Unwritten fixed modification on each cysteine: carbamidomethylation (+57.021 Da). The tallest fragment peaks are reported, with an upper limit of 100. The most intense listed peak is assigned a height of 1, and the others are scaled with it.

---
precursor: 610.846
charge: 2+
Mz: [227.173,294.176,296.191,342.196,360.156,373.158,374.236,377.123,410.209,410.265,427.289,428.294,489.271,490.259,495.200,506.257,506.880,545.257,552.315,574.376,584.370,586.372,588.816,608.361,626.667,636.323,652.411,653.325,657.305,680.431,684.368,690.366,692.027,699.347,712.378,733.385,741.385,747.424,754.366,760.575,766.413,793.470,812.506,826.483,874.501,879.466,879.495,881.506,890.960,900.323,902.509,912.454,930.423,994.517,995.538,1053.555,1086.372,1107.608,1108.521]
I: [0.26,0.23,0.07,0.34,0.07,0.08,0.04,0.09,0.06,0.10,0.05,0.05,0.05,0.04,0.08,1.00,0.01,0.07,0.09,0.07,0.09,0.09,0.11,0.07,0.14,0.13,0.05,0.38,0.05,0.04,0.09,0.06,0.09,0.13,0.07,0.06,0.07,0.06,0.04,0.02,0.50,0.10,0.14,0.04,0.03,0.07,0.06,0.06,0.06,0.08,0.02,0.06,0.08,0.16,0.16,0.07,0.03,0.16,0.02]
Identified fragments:
294.176	y2 +FK
506.257	y4 +PD
653.325	y5 +F
766.413	y6 +L
879.495	y7 +I
994.517	y8 +D
1107.608	y9 +I
227.173	b2 +LI
342.196	b3 +D
812.506	b7
489.271	int. DILF
Best hit: LIDILFPDFK
Estimated confidence: 0.99
Alternatives: -
Mods: none
Formula: C61H93N11O15
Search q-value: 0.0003
From protein: Thioredoxin domain-containing protein 3 (Nme8, Q715T0)
Location: 296-305
Neutral mass: 1219.677 Da
Order not shown by the fragments: F9-K10

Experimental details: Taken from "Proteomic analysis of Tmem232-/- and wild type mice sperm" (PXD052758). Sample species: Mus musculus. The sample: material: sperm from caudal epididymis; time: 8 weeks old; multiplexed genotypes: Tmem232 knockout and wild type. Proteins were proteolysed with trypsin. The instrument used was timsTOF Pro. Note that fragments of known charge are reported as if singly charged.